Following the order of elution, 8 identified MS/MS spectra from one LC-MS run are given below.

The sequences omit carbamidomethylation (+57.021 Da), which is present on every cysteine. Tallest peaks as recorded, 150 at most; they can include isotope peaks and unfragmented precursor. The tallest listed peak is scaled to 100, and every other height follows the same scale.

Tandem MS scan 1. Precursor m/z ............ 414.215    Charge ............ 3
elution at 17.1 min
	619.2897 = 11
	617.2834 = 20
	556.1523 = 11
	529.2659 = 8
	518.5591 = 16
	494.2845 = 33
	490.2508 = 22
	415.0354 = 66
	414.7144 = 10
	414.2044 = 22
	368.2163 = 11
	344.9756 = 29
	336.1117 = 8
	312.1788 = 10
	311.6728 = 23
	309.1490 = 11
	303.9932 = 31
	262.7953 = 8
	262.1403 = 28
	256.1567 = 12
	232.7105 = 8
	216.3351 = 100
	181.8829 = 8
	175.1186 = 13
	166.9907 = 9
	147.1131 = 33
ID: TRVHQLEDDK
Conf.: very high
Monoisotopic mass: 1239.6208 Da
Fragment annotation: 147.11 = y1 | 262.14 = y2 | 619.29 = y5 | 494.28 = b4 | 311.67 = b5^2+ | 368.22 = b6^2+ | 490.25 = b8^2+

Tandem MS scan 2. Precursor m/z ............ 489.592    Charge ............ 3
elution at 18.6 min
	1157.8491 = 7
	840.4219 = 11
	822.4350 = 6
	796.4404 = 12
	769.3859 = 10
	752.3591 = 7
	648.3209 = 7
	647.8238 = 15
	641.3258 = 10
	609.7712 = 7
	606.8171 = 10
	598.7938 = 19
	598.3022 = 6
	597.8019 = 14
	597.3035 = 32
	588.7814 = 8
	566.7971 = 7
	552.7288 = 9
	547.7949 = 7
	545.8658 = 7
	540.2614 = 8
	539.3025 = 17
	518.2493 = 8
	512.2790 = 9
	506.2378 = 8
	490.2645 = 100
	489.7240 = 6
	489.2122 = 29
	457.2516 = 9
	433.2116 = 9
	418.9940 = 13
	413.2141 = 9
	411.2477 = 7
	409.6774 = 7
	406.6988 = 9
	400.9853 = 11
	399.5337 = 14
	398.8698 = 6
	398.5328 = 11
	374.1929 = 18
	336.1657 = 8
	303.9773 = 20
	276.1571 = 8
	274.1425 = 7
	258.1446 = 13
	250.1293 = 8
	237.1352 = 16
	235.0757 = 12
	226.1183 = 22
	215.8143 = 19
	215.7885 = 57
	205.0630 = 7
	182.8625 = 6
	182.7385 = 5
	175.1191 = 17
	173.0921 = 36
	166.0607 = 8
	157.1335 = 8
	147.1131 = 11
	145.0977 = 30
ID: VHHPAEASVQVHR
Conf.: very high
Monoisotopic mass: 1465.7538 Da
Fragment annotation: 175.12 = y1 | 411.25 = y3 | 539.30 = y4 | 796.44 = y7 | 237.14 = b2 | 374.19 = b3 | 336.17 = b6^2+ | 606.82 = y11-H2O^2+

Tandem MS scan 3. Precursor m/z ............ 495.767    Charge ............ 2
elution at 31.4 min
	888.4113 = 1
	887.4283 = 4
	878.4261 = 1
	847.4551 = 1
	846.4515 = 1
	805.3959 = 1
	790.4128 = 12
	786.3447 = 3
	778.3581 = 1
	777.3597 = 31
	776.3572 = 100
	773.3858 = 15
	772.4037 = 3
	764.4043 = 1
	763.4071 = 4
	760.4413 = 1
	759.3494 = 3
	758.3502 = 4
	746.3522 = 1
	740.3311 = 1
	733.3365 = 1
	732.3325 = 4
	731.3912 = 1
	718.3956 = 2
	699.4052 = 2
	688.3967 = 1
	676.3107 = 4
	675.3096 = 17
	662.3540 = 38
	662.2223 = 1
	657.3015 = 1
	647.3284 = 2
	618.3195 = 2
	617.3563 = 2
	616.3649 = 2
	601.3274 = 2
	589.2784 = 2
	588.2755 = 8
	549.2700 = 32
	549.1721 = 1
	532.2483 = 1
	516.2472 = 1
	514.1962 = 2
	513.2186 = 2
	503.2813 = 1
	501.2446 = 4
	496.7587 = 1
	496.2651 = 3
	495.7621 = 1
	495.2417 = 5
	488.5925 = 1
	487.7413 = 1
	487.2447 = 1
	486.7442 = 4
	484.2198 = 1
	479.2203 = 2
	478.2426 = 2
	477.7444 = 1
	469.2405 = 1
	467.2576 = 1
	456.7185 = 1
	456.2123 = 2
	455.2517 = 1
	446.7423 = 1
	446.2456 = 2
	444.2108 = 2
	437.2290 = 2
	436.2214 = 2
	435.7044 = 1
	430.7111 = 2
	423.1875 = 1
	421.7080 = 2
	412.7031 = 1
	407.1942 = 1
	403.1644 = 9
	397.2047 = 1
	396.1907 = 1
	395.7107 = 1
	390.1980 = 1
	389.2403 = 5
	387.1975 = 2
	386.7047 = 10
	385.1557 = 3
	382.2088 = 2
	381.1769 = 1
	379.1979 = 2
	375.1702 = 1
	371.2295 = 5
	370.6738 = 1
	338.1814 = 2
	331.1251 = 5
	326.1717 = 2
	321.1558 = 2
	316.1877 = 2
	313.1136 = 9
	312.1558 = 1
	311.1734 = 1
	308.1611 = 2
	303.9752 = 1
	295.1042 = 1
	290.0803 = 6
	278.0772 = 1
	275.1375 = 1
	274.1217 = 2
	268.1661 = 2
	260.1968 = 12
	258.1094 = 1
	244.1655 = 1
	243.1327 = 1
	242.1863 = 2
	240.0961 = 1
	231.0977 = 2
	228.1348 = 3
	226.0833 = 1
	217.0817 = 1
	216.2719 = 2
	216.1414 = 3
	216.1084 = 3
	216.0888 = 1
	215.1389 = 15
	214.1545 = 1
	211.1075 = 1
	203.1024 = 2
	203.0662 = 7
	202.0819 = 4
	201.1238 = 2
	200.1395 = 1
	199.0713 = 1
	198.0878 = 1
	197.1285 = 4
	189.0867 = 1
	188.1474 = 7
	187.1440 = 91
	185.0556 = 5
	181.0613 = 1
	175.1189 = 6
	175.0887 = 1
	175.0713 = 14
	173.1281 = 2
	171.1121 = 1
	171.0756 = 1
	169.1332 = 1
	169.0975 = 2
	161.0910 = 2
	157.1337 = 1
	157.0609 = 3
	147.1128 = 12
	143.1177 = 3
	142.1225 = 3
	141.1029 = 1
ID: VQM(ox)LLNEK
Conf.: high
Monoisotopic mass: 989.5216 Da
Fragment annotation: 147.11 = y1 | 390.20 = y3 | 503.28 = y4 | 616.36 = y5 | 763.41 = y6 | 382.21 = y6^2+ | 228.13 = b2 | 375.17 = b3 | 601.33 = b5 | 699.41 = y6-CH4SO | 437.23 = y7-H2O^2+ | 211.11 = b2-NH3 | 311.17 = b3-CH4SO | 200.14 = a2 | 764.40 = y6 13C
Further peaks fit a co-eluting peptide: TITSSYYR (2+), giving 175.12 = y1 | 215.14 = b2 | 316.19 = b3 | 338.18 = y2 | 501.24 = y3 | 588.28 = y4 | 675.31 = y5 | 776.36 = y6

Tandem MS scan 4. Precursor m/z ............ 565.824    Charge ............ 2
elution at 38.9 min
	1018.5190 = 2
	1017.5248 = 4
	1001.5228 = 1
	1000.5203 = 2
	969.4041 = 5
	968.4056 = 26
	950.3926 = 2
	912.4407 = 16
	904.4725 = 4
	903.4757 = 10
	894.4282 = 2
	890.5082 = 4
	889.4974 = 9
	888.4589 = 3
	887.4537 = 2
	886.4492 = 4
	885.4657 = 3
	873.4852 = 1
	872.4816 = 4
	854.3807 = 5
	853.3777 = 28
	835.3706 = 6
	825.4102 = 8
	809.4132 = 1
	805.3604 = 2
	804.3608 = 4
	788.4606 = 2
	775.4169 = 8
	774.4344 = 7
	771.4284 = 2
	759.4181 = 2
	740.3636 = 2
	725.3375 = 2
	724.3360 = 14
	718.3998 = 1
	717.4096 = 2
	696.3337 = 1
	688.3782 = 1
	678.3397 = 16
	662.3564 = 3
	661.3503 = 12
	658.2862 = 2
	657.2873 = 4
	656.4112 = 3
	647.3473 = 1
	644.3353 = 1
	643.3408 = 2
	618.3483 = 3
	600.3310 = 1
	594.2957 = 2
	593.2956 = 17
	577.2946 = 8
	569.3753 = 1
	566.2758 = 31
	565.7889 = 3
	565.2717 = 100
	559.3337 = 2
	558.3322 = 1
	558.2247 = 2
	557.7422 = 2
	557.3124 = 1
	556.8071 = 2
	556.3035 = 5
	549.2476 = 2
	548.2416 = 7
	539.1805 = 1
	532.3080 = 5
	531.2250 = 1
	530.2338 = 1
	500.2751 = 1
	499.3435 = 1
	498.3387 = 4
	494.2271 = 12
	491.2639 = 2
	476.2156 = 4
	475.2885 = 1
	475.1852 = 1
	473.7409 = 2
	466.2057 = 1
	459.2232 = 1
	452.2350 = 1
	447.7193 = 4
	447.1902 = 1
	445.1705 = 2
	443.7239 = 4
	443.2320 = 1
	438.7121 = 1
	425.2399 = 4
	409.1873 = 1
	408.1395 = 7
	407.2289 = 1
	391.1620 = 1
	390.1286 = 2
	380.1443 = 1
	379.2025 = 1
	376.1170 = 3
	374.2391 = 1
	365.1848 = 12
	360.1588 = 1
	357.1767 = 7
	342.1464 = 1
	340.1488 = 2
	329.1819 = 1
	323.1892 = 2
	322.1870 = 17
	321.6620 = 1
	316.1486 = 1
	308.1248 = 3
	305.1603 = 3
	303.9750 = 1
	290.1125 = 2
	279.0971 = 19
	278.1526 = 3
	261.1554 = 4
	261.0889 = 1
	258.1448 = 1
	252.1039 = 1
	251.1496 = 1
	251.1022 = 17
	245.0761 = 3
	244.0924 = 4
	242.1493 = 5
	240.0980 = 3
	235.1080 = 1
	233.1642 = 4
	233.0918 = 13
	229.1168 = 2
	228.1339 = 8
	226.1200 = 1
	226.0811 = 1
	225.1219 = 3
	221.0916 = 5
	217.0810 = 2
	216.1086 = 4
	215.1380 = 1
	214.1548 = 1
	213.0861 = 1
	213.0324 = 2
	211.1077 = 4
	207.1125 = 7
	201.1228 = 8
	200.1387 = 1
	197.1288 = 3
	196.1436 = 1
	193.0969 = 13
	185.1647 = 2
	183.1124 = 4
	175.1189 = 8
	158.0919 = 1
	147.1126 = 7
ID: IQTAVTELQK
Conf.: high
Monoisotopic mass: 1129.6343 Da
Fragment annotation: 147.11 = y1 | 618.35 = y5 | 717.41 = y6 | 788.46 = y7 | 889.50 = y8 | 242.15 = b2 | 258.14 = y2-NH3 | 500.28 = y4-NH3 | 600.33 = y5-H2O | 771.43 = y7-NH3 | 872.48 = y8-NH3 | 1000.52 = y9-NH3 | 225.12 = b2-NH3 | 214.15 = a2 | 873.49 = y8-NH3 13C | 890.51 = y8 13C | 1001.52 = y9-NH3 13C
Further peaks fit a co-eluting peptide: YDEMVESMK (2+), giving 278.15 = y2 | 279.10 = b2 | 365.18 = y3 | 408.14 = b3 | 494.23 = y4 | 539.18 = b4 | 593.30 = y5 | 724.34 = y6 | 853.38 = y7 | 968.41 = y8

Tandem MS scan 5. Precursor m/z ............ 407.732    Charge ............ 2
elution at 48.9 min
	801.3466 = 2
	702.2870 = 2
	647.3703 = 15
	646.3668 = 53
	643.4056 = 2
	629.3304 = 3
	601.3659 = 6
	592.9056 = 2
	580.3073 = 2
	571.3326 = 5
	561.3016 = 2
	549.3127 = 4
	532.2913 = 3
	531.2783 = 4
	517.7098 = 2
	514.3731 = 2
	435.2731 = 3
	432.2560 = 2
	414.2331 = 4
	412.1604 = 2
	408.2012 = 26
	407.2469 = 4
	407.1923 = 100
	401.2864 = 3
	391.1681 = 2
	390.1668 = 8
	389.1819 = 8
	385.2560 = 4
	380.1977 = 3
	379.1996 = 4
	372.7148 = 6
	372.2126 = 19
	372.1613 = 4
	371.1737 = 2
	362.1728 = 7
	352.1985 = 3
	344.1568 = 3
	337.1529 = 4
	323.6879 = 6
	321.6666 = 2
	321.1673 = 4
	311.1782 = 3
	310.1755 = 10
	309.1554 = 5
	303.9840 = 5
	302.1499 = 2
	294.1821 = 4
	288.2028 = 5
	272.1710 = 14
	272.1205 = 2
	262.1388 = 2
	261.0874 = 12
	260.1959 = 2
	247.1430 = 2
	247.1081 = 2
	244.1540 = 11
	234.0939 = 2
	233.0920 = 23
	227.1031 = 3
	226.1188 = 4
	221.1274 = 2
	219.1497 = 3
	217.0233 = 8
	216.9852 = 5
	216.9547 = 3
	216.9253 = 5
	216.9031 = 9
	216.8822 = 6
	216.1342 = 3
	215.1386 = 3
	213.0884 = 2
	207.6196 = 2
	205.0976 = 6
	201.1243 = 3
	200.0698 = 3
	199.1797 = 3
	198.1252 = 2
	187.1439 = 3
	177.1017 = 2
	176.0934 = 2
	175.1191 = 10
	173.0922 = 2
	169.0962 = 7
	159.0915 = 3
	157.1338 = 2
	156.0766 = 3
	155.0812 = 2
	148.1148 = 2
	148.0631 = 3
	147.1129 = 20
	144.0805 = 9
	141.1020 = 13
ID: APPNLFR
Conf.: high
Monoisotopic mass: 813.4497 Da
Fragment annotation: 175.12 = y1 | 435.27 = y3 | 549.31 = y4 | 646.37 = y5 | 323.69 = y5^2+ | 372.21 = y6^2+ | 169.10 = b2 | 380.20 = b4 | 532.29 = y4-NH3 | 629.33 = y5-NH3 | 141.10 = a2 | 352.20 = a4 | 309.16 = int PPN | 372.71 = y6^2+ 13C | 647.37 = y5 13C

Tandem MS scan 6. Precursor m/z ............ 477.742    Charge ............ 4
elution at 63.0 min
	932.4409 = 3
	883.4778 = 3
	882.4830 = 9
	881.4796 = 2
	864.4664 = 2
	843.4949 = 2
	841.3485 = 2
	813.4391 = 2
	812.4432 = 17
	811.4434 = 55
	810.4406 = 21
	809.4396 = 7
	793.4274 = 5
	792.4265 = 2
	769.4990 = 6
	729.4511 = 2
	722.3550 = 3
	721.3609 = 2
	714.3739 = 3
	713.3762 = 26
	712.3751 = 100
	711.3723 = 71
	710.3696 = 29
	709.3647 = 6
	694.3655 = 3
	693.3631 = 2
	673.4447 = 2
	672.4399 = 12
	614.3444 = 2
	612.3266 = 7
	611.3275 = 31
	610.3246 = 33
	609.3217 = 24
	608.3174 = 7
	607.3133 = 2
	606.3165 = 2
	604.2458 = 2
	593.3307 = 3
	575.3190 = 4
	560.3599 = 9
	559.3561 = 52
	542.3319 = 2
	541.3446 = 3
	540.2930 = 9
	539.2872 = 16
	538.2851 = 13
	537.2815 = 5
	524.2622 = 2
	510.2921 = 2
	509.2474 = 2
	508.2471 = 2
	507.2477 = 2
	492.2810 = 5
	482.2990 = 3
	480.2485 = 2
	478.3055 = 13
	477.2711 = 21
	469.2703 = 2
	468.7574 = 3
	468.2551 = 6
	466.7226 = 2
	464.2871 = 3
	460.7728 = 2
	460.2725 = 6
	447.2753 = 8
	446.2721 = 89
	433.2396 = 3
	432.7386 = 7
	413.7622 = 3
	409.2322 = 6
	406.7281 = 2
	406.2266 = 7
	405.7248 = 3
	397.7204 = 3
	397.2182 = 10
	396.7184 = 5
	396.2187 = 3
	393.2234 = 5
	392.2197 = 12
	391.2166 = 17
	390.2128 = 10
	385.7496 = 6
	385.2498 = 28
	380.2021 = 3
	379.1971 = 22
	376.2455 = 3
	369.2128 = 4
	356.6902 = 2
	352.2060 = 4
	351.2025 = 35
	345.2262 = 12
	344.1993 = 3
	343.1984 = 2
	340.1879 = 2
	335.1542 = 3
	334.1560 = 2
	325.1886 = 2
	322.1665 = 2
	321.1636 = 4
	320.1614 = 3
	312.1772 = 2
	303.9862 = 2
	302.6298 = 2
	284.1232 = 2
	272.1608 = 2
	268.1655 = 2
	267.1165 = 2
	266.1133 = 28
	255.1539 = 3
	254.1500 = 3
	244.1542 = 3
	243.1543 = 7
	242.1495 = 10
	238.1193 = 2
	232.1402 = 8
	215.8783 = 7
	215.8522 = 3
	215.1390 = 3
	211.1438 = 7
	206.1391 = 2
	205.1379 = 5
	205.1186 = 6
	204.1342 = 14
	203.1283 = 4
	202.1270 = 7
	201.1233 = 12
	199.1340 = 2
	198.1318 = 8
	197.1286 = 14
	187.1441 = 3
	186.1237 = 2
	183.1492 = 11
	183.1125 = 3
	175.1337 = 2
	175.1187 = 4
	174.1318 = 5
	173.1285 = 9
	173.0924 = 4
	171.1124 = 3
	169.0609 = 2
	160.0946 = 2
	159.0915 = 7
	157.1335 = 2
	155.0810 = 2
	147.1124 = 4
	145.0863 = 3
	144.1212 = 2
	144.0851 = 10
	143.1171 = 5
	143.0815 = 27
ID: ALFHHYYPIEIDPHR
Conf.: high
Monoisotopic mass: 1906.9479 Da
Fragment annotation: 175.12 = y1 | 312.18 = y2 | 409.23 = y3 | 205.12 = y3^2+ | 524.26 = y4 | 606.32 = b5 | 932.44 = b7 | 466.72 = b7^2+ | 391.22 = y3-H2O | 480.25 = y8-NH3^2+ | 157.13 = a2
Further peaks fit a co-eluting peptide: EGPLLTLGR (2+), giving 232.14 = y2 | 284.12 = b3 | 345.23 = y3 | 446.27 = y4 | 510.29 = b5 | 559.36 = y5 | 672.44 = y6

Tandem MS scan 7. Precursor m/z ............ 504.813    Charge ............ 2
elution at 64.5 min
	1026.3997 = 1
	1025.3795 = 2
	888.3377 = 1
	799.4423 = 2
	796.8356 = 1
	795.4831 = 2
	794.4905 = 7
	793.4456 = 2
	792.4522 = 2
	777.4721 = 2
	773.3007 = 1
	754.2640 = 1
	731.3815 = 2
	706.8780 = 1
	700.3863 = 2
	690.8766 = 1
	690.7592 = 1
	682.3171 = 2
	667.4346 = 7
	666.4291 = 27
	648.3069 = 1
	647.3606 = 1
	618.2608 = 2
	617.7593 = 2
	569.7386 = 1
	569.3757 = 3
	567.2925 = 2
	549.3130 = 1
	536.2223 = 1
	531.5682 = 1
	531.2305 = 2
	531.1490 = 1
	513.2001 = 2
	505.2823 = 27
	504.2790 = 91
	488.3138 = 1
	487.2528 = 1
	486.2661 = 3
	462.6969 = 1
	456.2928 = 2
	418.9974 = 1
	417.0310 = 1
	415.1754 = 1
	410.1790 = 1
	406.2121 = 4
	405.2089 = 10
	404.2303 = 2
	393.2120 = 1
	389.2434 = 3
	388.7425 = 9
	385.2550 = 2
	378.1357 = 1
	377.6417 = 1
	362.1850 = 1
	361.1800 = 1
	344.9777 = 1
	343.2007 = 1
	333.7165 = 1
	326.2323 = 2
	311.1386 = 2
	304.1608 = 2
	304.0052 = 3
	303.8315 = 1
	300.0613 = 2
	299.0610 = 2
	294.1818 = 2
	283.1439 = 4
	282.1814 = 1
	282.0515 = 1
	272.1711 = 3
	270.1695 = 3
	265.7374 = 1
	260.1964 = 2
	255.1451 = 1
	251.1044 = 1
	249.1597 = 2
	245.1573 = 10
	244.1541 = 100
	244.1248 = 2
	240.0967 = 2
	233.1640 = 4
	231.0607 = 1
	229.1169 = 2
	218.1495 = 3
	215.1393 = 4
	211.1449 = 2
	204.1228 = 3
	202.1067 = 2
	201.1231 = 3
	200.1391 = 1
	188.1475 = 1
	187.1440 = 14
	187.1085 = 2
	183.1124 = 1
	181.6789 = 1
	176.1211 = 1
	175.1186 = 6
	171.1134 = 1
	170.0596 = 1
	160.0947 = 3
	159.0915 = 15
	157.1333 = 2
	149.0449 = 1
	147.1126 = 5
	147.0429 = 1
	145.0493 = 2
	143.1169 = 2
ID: TIQPLALPR
Conf.: very high
Monoisotopic mass: 1007.6128 Da
Fragment annotation: 175.12 = y1 | 272.17 = y2 | 385.26 = y3 | 456.29 = y4 | 569.38 = y5 | 666.43 = y6 | 333.72 = y6^2+ | 794.49 = y7 | 215.14 = b2 | 343.20 = b3 | 255.15 = y2-NH3 | 187.14 = a2 | 282.18 = int PLA | 176.12 = y1 13C | 188.15 = a2 13C | 667.43 = y6 13C

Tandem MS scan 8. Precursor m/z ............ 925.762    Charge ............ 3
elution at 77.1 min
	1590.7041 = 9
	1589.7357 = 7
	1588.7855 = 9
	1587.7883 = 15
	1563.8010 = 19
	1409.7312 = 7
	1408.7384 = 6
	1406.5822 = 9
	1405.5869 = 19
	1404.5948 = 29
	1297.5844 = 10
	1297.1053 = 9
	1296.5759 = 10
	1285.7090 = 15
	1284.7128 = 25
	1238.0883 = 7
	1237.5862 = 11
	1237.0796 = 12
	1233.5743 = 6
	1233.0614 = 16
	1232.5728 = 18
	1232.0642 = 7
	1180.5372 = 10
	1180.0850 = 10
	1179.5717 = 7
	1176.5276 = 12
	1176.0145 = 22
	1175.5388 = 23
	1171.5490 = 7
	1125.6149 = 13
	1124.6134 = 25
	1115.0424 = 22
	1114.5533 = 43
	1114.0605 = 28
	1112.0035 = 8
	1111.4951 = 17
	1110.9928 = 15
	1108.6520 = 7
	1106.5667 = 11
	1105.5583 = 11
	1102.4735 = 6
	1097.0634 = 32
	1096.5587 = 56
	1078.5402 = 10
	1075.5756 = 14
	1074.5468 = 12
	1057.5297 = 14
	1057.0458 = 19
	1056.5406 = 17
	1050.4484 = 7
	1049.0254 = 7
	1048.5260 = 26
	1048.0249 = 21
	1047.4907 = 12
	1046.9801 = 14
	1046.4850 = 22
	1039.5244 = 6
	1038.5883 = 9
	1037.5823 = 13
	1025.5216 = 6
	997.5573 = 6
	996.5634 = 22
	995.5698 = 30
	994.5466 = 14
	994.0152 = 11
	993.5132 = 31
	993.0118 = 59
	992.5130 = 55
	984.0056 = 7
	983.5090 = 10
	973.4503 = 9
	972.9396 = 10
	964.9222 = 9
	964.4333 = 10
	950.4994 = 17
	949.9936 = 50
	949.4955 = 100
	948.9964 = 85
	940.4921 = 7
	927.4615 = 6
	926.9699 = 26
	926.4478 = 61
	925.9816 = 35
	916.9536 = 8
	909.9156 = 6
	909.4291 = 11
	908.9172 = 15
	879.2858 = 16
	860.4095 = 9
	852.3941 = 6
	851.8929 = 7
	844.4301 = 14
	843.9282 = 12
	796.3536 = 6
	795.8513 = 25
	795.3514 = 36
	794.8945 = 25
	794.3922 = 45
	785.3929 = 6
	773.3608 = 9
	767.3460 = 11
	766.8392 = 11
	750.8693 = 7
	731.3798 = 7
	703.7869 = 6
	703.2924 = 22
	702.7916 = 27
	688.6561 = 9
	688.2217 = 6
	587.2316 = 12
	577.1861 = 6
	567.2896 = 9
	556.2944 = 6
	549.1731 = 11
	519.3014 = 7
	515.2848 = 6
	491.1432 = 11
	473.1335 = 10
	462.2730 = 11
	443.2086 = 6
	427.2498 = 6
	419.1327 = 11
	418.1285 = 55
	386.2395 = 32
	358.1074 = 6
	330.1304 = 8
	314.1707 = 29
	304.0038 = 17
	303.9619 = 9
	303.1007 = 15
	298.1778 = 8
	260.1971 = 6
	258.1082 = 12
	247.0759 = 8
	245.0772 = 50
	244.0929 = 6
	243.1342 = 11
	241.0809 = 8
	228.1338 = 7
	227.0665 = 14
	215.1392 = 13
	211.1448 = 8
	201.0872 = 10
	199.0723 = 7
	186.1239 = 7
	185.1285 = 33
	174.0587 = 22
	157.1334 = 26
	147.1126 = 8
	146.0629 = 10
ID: (ac)-MEDMDQSPLVSSSSDSPPRPQPAFK
Conf.: very high
Monoisotopic mass: 2774.2527 Da
Fragment annotation: 147.11 = y1 | 462.27 = y4 | 1037.58 = y9 | 519.30 = y9^2+ | 1124.61 = y10 | 750.87 = y14^2+ | 1587.79 = y15 | 794.39 = y15^2+ | 843.93 = y16^2+ | 949.00 = y18^2+ | 992.51 = y19^2+ | 1056.54 = y20^2+ | 1114.06 = y21^2+ | 1179.57 = y22^2+ | 1237.08 = y23^2+ | 174.06 = b1 | 303.10 = b2 | 418.13 = b3 | 549.17 = b4 | 879.29 = b7 | 785.39 = y15-H2O^2+ | 940.49 = y18-NH3^2+ | 983.51 = y19-H2O^2+ | 1048.02 = y20-NH3^2+ | 1105.56 = y21-NH3^2+ | 146.06 = a1 | 298.18 = int SPL | 491.14 = int EDMD | 419.13 = b3 13C | 794.89 = y15^2+ 13C | 844.43 = y16^2+ 13C | 949.50 = y18^2+ 13C | 949.99 = y18^2+ 13C2 | 950.50 = y18^2+ 13C3 | 984.01 = y19-H2O^2+ 13C | 993.01 = y19^2+ 13C | 993.51 = y19^2+ 13C2 | 994.02 = y19^2+ 13C3 | 1038.59 = y9 13C | 1048.53 = y20-NH3^2+ 13C | 1049.03 = y20-NH3^2+ 13C2 | 1057.05 = y20^2+ 13C | 1114.55 = y21^2+ 13C | 1125.61 = y10 13C | 1237.59 = y23^2+ 13C | 1238.09 = y23^2+ 13C2 | 1588.79 = y15 13C

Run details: Species of origin: Bos taurus. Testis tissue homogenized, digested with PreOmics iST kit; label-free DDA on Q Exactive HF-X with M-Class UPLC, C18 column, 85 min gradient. Recorded for this sample: material: testes parenchyma. The peptides come from proteins digested with trypsin. Fragmentation used: HCD.